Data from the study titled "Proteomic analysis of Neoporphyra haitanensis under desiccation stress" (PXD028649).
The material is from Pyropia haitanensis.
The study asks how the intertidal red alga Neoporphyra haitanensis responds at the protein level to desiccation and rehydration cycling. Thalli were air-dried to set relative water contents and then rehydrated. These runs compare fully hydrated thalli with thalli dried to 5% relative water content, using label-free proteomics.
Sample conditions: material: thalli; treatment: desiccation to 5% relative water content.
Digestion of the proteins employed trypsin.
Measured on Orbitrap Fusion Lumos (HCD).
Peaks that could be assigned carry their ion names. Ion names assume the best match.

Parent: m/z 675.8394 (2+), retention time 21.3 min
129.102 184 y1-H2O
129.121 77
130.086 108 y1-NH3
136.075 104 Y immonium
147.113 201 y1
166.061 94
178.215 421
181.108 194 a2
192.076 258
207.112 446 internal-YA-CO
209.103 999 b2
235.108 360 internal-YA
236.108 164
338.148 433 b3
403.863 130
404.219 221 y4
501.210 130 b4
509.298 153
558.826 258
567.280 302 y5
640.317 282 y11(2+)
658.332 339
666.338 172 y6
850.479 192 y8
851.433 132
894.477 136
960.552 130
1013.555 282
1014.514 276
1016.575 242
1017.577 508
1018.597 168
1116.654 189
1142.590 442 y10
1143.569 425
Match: AHEYALVYGAEK, 99%
Chemical formula: C62H91N15O19
Theoretical neutral mass: 1349.6616 Da
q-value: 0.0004
Precursor neutral mass: 1349.664 Da
Order not fixed by the main ion series: A5-L6, G9-E11